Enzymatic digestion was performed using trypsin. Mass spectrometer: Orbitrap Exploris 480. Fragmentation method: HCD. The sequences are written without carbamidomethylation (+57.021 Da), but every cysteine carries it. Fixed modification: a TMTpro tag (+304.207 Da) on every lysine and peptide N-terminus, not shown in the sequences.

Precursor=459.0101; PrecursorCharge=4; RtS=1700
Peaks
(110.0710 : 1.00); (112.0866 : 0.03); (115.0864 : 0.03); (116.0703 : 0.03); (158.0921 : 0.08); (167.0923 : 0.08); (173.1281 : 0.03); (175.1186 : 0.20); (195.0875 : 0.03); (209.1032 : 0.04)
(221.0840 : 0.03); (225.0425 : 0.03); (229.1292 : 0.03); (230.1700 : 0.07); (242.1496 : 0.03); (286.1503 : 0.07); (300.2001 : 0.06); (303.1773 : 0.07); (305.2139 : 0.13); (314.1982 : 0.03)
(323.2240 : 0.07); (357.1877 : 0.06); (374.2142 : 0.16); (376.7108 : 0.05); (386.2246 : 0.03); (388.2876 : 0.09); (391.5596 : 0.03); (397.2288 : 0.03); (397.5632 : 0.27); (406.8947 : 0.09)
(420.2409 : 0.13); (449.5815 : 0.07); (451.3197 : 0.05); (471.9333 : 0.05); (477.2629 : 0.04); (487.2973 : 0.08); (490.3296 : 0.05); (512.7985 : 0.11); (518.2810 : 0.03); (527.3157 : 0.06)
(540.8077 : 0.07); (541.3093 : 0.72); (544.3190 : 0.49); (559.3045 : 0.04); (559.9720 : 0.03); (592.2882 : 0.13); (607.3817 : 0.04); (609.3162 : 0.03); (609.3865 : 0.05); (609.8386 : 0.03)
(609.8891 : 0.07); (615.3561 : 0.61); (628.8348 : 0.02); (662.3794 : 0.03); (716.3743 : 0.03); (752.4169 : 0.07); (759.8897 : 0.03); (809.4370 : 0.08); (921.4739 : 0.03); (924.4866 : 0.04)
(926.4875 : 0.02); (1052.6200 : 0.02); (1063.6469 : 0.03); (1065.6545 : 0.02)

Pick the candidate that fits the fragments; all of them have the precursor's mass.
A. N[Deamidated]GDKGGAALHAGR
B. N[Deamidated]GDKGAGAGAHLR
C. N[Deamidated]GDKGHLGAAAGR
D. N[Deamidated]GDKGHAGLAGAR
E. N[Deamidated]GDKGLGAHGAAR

D
Matched b and y ions: 11 for A, 10 for B, 15 for C, 18 for D and 11 for E.

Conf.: 0.99
Ion assignments: 110.07 = immonium H | 112.09 = immonium R-NH3 | 158.09 = y1-NH3 | 167.09 = GH-CO internal | 175.12 = y1 | 195.09 = GH internal | 209.10 = HA internal | 229.13 = y2-NH3 | 242.15 = AGL internal | 286.15 = y3-NH3 | 303.18 = y3 | 305.21 = intact tag | 357.19 = y4-NH3 | 374.21 = y4 | 376.71 = y8^2+ | 406.89 = b6^3+ | 420.24 = b1 | 449.58 = b8^3+ | 471.93 = y12^3+ | 477.26 = b2 | 487.30 = y5 | 490.33 = KG internal | 512.80 = b4^2+ | 541.31 = b5^2+ | 544.32 = y6 | 592.29 = b3 | 609.84 = b6^2+ | 615.36 = y7 | 662.38 = GDKG internal | 752.42 = y8 | 809.44 = y9